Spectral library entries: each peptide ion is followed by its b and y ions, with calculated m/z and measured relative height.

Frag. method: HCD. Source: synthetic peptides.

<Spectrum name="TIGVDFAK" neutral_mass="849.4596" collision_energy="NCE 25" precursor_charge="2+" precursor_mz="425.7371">
<Mz>147.113 215.139 218.150 272.160 365.218 371.229 375.213 480.245 579.314 636.335 749.419</Mz>
<ab>114 205 25 21 32 35 32 34 354 1000 29</ab>
<annotation>"y1" "b2" "y2" "b3" "y3" "b4" "y7(2+)" "y4" "y5" "y6" "y7"</annotation>
</Spectrum>

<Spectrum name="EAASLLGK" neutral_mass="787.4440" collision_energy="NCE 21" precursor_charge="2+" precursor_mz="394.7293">
<Mz>147.113 201.087 204.134 259.171 294.689 317.218 330.208 430.302 517.334 588.372 659.409</Mz>
<ab>180 104 1000 26 411 748 36 572 832 683 55</ab>
<annotation>"y1" "b2" "y2" "y5(2+)" "y6(2+)" "y3" "y7(2+)" "y4" "y5" "y6" "y7"</annotation>
</Spectrum>

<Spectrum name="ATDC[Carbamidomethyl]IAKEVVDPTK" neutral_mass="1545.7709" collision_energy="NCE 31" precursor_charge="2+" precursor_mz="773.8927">
<Mz>147.113 173.092 248.160 288.119 345.213 448.150 460.240 550.322 559.309 561.234 601.790 630.337 632.271 658.377 687.850 738.374 760.366 787.420 889.408 915.515 986.552 988.477 1087.545 1099.636 1202.572 1259.666 1374.693 1400.673</Mz>
<ab>175 36 92 24 1000 134 166 12 61 73 11 130 48 78 123 81 27 113 110 147 292 109 94 65 423 26 38 24</ab>
<annotation>"y1" "b2" "y2" "b3" "y3" "b4" "y4" "y10(2+)" "y5" "b5" "b11(2+)" "y11(2+)" "b6" "y6" "y12(2+)" "y13(2+)" "b7" "y7" "b8" "y8" "y9" "b9" "b10" "y10" "b11" "y11" "y12" "b13"</annotation>
</Spectrum>

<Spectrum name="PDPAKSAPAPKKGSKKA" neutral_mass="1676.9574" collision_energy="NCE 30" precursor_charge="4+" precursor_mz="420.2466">
<Mz>213.087 218.150 298.656 309.700 310.140 337.882 361.561 381.177 390.572 422.274 433.270 433.277 457.793 489.300 490.298 506.319 509.272 527.642 541.838 585.354 618.393 649.401 684.920 843.541 914.578</Mz>
<ab>993 328 313 102 113 315 442 246 117 592 167 167 1000 876 284 950 167 222 722 380 273 280 186 143 155</ab>
<annotation>"b2" "y2" "b6(2+)" "y6(2+)" "b3" "y10(3+)" "y11(3+)" "b4" "y12(3+)" "y8(2+)" "y13(3+)" "y4" "y9(2+)" "y15(3+)" "y5" "y10(2+)" "b5" "y16(3+)" "y11(2+)" "y12(2+)" "y6" "y13(2+)" "y14(2+)" "y8" "y9"</annotation>
</Spectrum>

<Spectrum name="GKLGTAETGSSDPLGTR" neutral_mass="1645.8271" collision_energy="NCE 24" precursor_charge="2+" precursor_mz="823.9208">
<Mz>186.124 299.208 528.314 543.325 657.357 731.363 889.437 990.485 1104.517 1119.528 1190.565 1291.612 1348.634</Mz>
<ab>171 175 133 1000 107 293 246 332 787 267 250 102 345</ab>
<annotation>"b2" "b3" "b6" "y5" "b7" "y15(2+)" "y9" "y10" "b12" "y11" "y12" "y13" "y14"</annotation>
</Spectrum>